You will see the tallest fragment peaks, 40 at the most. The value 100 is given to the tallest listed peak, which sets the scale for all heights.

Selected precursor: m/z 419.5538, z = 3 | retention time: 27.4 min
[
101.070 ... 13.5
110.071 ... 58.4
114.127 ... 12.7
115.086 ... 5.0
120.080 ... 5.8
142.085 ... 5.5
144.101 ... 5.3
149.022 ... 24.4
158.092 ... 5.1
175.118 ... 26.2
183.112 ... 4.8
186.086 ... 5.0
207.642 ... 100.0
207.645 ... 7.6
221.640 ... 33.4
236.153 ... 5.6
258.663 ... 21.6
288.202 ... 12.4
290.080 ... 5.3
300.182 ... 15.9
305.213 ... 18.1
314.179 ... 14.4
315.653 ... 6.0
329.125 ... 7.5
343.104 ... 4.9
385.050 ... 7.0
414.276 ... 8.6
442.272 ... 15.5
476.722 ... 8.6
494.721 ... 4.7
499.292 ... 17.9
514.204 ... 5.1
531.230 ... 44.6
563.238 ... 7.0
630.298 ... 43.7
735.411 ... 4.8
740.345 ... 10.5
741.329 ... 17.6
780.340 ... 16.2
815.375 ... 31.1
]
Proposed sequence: (tmtpro)-HGQVY(ph)LR
Assignment confidence: secure
Mods: a TMTpro tag on the N-terminus and phosphorylation on Y5; Monoisotopic mass: 1255.6399 Da; Precursor error: -0.3 ppm; Cleavages seen: 6 of 6; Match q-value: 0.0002; From protein: Ras association domain-containing protein 1 (RASSF1, Q9NS23); Position in protein: 255-261; Measured neutral mass: 1255.640 Da
Ions assigned:
[
101.070 ... 13.5 "imm. Q"
110.071 ... 58.4 "imm. H"
114.127 ... 12.7 "?"
115.086 ... 5.0 "?"
120.080 ... 5.8 "?"
142.085 ... 5.5 "?"
144.101 ... 5.3 "?"
149.022 ... 24.4 "?"
158.092 ... 5.1 "y1-NH3"
175.118 ... 26.2 "y1"
183.112 ... 4.8 "?"
186.086 ... 5.0 "int GQ"
207.642 ... 100.0 "?"
207.645 ... 7.6 "?"
221.640 ... 33.4 "b1(2+)"
236.153 ... 5.6 "?"
258.663 ... 21.6 "?"
288.202 ... 12.4 "y2"
290.080 ... 5.3 "?"
300.182 ... 15.9 "?"
305.213 ... 18.1 "cleaved tag"
314.179 ... 14.4 "b3(2+)"
315.653 ... 6.0 "y4(2+)"
329.125 ... 7.5 "?"
343.104 ... 4.9 "int VY(ph)"
385.050 ... 7.0 "?"
414.276 ... 8.6 "a1"
442.272 ... 15.5 "b1"
476.722 ... 8.6 "?"
494.721 ... 4.7 "?"
499.292 ... 17.9 "b2"
514.204 ... 5.1 "y3-NH3"
531.230 ... 44.6 "y3"
563.238 ... 7.0 "?"
630.298 ... 43.7 "y4"
735.411 ... 4.8 "?"
740.345 ... 10.5 "?"
741.329 ... 17.6 "y5-NH3"
780.340 ... 16.2 "?"
815.375 ... 31.1 "y6"
]

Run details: Sample: Homo sapiens. The digestion used trypsin. Spectra from Orbitrap Exploris 480, fragmentation method HCD.